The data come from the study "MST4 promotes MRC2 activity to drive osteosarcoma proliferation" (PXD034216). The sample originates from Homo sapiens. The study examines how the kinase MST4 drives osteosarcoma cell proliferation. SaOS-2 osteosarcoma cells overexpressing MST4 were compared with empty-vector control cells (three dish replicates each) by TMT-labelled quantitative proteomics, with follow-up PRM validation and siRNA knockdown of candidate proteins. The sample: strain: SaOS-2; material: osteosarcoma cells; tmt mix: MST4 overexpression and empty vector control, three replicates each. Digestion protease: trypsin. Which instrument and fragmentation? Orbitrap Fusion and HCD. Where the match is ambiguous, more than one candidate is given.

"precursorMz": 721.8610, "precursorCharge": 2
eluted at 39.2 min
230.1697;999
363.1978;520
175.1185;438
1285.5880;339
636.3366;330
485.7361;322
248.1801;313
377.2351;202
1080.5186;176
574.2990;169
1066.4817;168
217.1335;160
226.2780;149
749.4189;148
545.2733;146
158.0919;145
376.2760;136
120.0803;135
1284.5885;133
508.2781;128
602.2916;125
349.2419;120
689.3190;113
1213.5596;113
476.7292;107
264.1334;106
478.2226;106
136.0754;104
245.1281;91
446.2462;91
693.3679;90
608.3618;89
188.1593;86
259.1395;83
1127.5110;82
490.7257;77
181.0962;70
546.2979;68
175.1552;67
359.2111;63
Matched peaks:
m/z 230.1697: intact tag
m/z 363.1978: y3
m/z 175.1185: y1
m/z 636.3366: b3
m/z 377.2351: b1
m/z 1080.5186: b7
m/z 1066.4817: y9
m/z 749.4189: b4
m/z 158.0919: y1-NH3
m/z 120.0803: Imm-F
m/z 508.2781: b2
m/z 349.2419: a1
m/z 478.2226: y4
m/z 259.1395: y2-NH3
Top hit: [+229.1629]-FMQISEDSTR
Estimated confidence: 99%
Not ruled out: none close
Formula: C58[13C]4H100N15[15N]O21S
Error: +0.0 ppm
Matched intensity: 52%
Backbone bonds with an ion: 7 of 9
From protein: SLIT-ROBO Rho GTPase-activating protein 1 (SRGAP1, Q7Z6B7)
Residues: 129-138
Measured neutral mass: 1441.707 Da